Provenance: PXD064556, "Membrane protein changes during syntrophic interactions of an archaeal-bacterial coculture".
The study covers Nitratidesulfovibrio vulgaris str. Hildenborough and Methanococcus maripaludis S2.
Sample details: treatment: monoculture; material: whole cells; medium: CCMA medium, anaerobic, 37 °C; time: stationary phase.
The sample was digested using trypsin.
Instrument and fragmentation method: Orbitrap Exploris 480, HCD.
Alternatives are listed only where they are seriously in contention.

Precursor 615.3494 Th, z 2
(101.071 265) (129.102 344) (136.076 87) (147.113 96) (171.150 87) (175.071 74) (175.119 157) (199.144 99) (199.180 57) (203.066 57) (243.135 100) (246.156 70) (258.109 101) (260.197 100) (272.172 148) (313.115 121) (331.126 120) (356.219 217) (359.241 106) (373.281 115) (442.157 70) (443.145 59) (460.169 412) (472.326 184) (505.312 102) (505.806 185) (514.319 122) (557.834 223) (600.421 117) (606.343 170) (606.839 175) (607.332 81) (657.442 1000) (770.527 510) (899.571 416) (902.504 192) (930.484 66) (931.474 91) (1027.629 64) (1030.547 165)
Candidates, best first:
- DSQEIGKIIAR [99%]
Chemical formula: C52H92N16O18 | Calculated mass: 1228.6776 Da | Precursor error: +5.4 ppm | Bond coverage: 10 of 10 | Observed mass: 1228.684 Da | Order taken from the database: none
Ions assigned: y_1 (175.119), y_2 (246.156), y_3 (359.241), y_4 (472.326), y_5 (600.421), y_6 (657.442), y_7 (770.527), y_8 (899.571), y_9 (1027.629), y_9++ (514.319), y_10++ (557.834), b_2 (203.066), b_3 (331.126), b_4 (460.169), y_9-H2O++ (505.312), y_9-NH3++ (505.806), b_3-H2O (313.115), b_4-H2O (442.157), b_4-NH3 (443.145), a_2 (175.071), precursor-H2O++ (606.343), precursor-NH3++ (606.839), internal EI (243.135), internal QE (258.109), imm. Q (101.071)